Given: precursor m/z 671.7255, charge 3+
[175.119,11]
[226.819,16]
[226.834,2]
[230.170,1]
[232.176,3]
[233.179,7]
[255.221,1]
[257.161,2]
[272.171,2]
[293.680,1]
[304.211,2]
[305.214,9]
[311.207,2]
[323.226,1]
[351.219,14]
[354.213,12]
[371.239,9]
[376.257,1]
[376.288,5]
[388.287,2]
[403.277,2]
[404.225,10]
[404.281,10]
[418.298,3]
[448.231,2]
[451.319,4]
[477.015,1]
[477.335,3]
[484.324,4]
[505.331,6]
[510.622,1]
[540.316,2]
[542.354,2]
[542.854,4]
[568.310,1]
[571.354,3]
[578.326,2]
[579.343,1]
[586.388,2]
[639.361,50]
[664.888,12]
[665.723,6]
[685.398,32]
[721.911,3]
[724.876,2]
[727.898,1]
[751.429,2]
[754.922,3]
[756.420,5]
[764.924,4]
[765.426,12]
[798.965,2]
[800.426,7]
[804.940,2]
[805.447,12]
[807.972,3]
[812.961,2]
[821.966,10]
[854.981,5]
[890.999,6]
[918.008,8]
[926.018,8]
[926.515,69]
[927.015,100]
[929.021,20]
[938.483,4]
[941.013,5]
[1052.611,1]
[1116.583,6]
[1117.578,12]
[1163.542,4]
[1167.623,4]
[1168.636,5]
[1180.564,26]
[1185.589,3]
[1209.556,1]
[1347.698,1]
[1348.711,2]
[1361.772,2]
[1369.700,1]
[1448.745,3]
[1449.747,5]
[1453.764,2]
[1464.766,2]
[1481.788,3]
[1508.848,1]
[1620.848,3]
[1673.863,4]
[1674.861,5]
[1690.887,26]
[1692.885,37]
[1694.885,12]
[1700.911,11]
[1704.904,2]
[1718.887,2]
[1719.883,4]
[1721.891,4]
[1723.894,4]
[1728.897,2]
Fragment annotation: y1 at 175.119, y3 at 371.239, y4 at 484.324, y5 at 571.354, y6 at 685.398, y7 at 800.426, y9 at 1361.772, y10 at 1508.848, y10(2+) at 754.922, y11(2+) at 805.447, b1 at 404.281, b2 at 505.331, b4(2+) at 542.854, b6(2+) at 664.888, b7(2+) at 721.911, b8(2+) at 765.426, b9(2+) at 821.966, y2-17 at 257.161, y3-17 at 354.213, b8-18(2+) at 756.420, b9-18(2+) at 812.961, a1 at 376.288, a2 at 477.335, parent-18(3+) at 665.723, tag ion at 305.214
Rank 1: [TMTpro]-VTFK[TMTpro]EDNSLPVR
Probability correct: 0.99
Mods: a TMTpro tag on the N-terminus and a TMTpro tag on K4; Calculated monoisotopic mass: 2012.1552 Da; Error: -0.2 ppm; Cleavages seen: 10 of 11; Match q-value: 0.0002; Neutral mass: 2012.155 Da

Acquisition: Peptides were generated by digestion with trypsin. These spectra were measured on Orbitrap Fusion Lumos.